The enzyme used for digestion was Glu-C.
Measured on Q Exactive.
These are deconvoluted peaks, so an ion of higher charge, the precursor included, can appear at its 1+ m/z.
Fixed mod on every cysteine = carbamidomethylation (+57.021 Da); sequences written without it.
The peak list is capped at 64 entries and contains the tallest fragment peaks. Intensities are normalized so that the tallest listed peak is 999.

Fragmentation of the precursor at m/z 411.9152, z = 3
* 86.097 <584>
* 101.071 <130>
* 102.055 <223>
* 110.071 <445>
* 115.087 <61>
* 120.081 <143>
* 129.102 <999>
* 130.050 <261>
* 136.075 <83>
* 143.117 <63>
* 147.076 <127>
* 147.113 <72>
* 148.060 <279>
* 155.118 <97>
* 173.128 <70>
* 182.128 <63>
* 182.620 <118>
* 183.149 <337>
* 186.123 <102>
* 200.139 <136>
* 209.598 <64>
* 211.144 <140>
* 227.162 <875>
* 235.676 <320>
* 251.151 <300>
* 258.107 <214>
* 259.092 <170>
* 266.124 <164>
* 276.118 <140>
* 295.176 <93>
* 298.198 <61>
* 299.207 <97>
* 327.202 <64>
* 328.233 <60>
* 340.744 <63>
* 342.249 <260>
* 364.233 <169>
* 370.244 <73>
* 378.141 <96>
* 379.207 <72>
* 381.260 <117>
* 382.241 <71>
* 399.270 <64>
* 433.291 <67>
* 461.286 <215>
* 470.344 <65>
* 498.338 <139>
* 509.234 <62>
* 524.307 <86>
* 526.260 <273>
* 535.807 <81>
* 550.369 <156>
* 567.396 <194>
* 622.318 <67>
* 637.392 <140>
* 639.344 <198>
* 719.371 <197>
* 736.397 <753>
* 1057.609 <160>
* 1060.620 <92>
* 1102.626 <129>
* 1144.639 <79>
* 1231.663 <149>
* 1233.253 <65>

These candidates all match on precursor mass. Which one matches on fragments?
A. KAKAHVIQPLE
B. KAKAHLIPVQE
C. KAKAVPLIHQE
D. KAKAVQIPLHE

Answer: C (KAKAVPLIHQE). Matched b and y ions by option: 4 for A, 5 for B, 10 for C and 7 for D.

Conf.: 99%
Ion assignments: 736.397 is y6 | 86.097 is imm L/I | 110.071 is imm H | 148.060 is y1 | 526.260 is y4 | 130.050 is y1-18 | 102.055 is imm E | 461.286 is internal-PLIH | 258.107 is y2-18 | 639.344 is y5 | 719.371 is y6-17 | 259.092 is y2-17 | 364.233 is internal-LIH | 276.118 is y2 | 498.338 is b5 | 200.139 is b2 | 101.071 is imm Q | 381.260 is b4-18 | 299.207 is internal-KAV | 370.244 is internal-AKAV | 379.207 is internal-IHQ | 382.241 is b4-17 | 622.318 is y5-17 | 470.344 is a5 | 399.270 is b4 | 182.128 is b2-18 | 509.234 is y4-17 | 298.198 is b6^2+ | 328.233 is b3